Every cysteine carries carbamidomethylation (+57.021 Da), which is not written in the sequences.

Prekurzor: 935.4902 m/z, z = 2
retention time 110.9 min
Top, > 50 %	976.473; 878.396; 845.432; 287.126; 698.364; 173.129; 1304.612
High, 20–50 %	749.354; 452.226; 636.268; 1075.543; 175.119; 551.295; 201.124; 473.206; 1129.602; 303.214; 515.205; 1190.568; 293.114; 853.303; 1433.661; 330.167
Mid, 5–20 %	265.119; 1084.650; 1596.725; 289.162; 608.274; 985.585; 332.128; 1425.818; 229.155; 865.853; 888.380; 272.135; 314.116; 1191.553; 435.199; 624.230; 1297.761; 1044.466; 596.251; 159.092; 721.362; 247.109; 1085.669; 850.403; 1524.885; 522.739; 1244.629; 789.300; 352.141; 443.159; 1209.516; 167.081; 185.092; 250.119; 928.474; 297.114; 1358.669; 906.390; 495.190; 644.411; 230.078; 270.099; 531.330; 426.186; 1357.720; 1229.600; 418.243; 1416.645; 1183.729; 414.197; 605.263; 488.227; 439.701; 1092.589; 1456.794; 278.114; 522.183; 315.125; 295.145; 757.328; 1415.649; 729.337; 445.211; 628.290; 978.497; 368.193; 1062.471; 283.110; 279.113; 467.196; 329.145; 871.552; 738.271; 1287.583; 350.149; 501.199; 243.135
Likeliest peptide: EAGGVVIDPAGGPFDILSR (very likely)
PTMs: none
Theoretical neutral mass: 1868.9632 Da
Precursor mass error: +1.4 ppm
Explained intensity: 7%
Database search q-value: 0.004
Protein match: Inositol-1-monophosphatase (A0A8R2AJU5)
Residues: 229-247
Organism: Bombyx mori
Precursor neutral mass: 1868.966 Da
Stretches of unproven order: E1-G4, P9-S18
Explained peaks: y1 = 175.119; b4-H2O = 297.114; b4 = 315.125; b5 = 414.197; y11 = 1129.602; y12 = 1244.629; y13 = 1357.720; y14 = 1456.794
Probably mixed in: SLEYESQGQGSIVQNVVNNLIIDKR (3+, m/z 935.16): b2 = 201.124; y2 = 303.214; b3 = 330.167; y3 = 418.243; y4 = 531.330; y5 = 644.411; y8 = 985.585; y9 = 1084.650; y11 = 1297.761; y12 = 1425.818; y13 = 1524.885

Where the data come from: Taxonomy: Bombyx mori. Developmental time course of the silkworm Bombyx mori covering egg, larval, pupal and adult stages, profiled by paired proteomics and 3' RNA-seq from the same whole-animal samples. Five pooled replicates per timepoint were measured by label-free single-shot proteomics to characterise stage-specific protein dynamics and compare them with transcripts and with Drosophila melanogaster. Digestion: trypsin. The measurements used Orbitrap Exploris 480 as the mass spectrometer and HCD for fragmentation.